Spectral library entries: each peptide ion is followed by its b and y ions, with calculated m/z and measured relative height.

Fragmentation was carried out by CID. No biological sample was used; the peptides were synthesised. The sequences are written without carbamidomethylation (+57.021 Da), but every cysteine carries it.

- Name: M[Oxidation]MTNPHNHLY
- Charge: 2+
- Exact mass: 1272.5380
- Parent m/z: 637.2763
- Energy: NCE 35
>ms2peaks
picco 279.083 int. 9 (b2)
picco 295.165 int. 10 (y2)
picco 380.131 int. 4 (b3)
picco 390.693 int. 2 (y6 2+)
picco 421.668 int. 2 (b7 2+)
picco 432.224 int. 4 (y3)
picco 447.714 int. 2 (y7 2+)
picco 490.197 int. 23 (b8 2+)
picco 494.174 int. 10 (b4)
picco 498.238 int. 6 (y8 2+)
picco 546.267 int. 35 (y4)
picco 546.739 int. 100 (b9 2+)
picco 563.759 int. 5 (y9 2+)
picco 591.227 int. 3 (b5)
picco 683.326 int. 5 (y5)
picco 728.285 int. 7 (b6)
picco 780.379 int. 44 (y6)
picco 842.328 int. 5 (b7)
picco 894.422 int. 8 (y7)
picco 979.387 int. 13 (b8)
picco 995.469 int. 19 (y8)
picco 1092.471 int. 2 (b9)

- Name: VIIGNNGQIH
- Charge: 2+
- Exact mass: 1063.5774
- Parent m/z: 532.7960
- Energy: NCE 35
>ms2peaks
picco 156.077 int. 4 (y1)
picco 213.160 int. 24 (b2)
picco 269.161 int. 3 (y2)
picco 326.244 int. 6 (b3)
picco 341.667 int. 1 (y6 2+)
picco 370.178 int. 1 (y7 2+)
picco 383.265 int. 2 (b4)
picco 397.219 int. 1 (y3)
picco 426.720 int. 100 (y8 2+)
picco 454.241 int. 6 (y4)
picco 483.262 int. 1 (y9 2+)
picco 497.308 int. 3 (b5)
picco 568.284 int. 3 (y5)
picco 611.351 int. 2 (b6)
picco 682.327 int. 7 (y6)
picco 739.348 int. 36 (y7)
picco 852.432 int. 52 (y8)
picco 909.515 int. 4 (b9)

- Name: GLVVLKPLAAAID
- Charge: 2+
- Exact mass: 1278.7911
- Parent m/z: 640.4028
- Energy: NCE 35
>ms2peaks
picco 247.129 int. 8 (y2)
picco 270.181 int. 5 (b3)
picco 318.166 int. 3 (y3)
picco 369.250 int. 5 (b4)
picco 389.203 int. 3 (y4)
picco 460.240 int. 2 (y5)
picco 481.823 int. 7 (b10 2+)
picco 482.334 int. 20 (b5)
picco 505.816 int. 3 (y10 2+)
picco 517.342 int. 100 (b11 2+)
picco 555.350 int. 3 (y11 2+)
picco 573.884 int. 60 (b12 2+)
picco 610.429 int. 14 (b6)
picco 611.892 int. 12 (y12 2+)
picco 670.377 int. 6 (y7)
picco 798.472 int. 8 (y8)
picco 820.565 int. 3 (b8)
picco 891.603 int. 8 (b9)
picco 911.556 int. 10 (y9)
picco 962.640 int. 14 (b10)
picco 1010.624 int. 3 (y10)
picco 1033.677 int. 62 (b11)

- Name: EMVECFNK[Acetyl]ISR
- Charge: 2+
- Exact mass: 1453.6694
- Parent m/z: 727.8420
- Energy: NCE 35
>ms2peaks
picco 261.090 int. 12 (b2)
picco 262.151 int. 70 (y2)
picco 330.195 int. 3 (y5 2+)
picco 360.159 int. 11 (b3)
picco 375.235 int. 62 (y3)
picco 403.730 int. 1 (y6 2+)
picco 483.745 int. 19 (y7 2+)
picco 489.201 int. 18 (b4)
picco 540.728 int. 23 (b8 2+)
picco 545.341 int. 33 (y4)
picco 548.266 int. 59 (y8 2+)
picco 597.800 int. 58 (y9 2+)
picco 649.232 int. 20 (b5)
picco 659.383 int. 83 (y5)
picco 663.321 int. 3 (y10 2+)
picco 796.300 int. 14 (b6)
picco 806.452 int. 72 (y6)
picco 910.343 int. 5 (b7)
picco 966.483 int. 100 (y7)
picco 1080.449 int. 18 (b8)
picco 1095.525 int. 71 (y8)
picco 1193.533 int. 34 (b9)
picco 1194.594 int. 42 (y9)
picco 1280.565 int. 14 (b10)
picco 1325.634 int. 3 (y10)

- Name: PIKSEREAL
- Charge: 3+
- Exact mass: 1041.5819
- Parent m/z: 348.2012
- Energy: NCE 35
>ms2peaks
picco 132.102 int. 18 (y1)
picco 203.139 int. 3 (y2)
picco 211.144 int. 11 (b2)
picco 332.182 int. 1 (y3)
picco 339.239 int. 7 (b3)
picco 356.211 int. 3 (b6 2+)
picco 416.730 int. 38 (y7 2+)
picco 420.732 int. 10 (b7 2+)
picco 456.251 int. 100 (b8 2+)
picco 473.272 int. 64 (y8 2+)
picco 488.283 int. 4 (y4)
picco 555.314 int. 1 (b5)
picco 617.325 int. 1 (y5)
picco 704.357 int. 10 (y6)